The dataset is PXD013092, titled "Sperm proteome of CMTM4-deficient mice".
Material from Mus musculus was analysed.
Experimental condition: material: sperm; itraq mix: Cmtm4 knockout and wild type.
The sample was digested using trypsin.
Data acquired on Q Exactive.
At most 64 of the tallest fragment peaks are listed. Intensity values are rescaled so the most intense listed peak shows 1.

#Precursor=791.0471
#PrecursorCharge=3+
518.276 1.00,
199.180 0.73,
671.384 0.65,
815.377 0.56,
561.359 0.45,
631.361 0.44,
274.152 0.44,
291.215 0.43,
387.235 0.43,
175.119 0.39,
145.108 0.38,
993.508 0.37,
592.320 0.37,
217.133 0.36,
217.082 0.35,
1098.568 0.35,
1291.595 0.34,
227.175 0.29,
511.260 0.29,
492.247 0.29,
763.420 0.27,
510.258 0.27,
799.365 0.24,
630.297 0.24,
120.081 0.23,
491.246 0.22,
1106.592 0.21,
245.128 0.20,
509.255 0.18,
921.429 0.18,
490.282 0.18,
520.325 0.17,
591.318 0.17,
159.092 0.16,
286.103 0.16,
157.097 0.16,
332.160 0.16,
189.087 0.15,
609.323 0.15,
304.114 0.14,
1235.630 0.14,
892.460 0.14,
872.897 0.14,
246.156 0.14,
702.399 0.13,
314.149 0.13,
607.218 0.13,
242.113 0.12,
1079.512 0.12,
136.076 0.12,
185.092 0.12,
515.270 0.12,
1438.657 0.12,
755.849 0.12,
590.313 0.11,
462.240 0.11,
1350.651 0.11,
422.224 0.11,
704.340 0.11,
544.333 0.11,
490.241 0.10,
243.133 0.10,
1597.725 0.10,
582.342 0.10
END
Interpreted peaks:
| m/z | ion |
|---|---|
| 175.119 | y1 |
| 671.384 | y7 |
| 1098.568 | y11 |
| 515.270 | b3 |
| 630.297 | b4 |
| 815.377 | b6 |
| 159.092 | W immonium |
| 145.108 | intact tag |
Likeliest peptide: [iTRAQ4plex]-NQQDGQLEESPGSWPGAGTIR
Confidence in the match: 90%
Molecular formula: C97[13C]3H155N30[15N]O36
Theoretical neutral mass: 2370.1322 Da
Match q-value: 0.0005
Taxon: Mus musculus
Residues the ladder does not order: N1-Q3, G5-Q6, L7-S10, P11-W14, P15-I20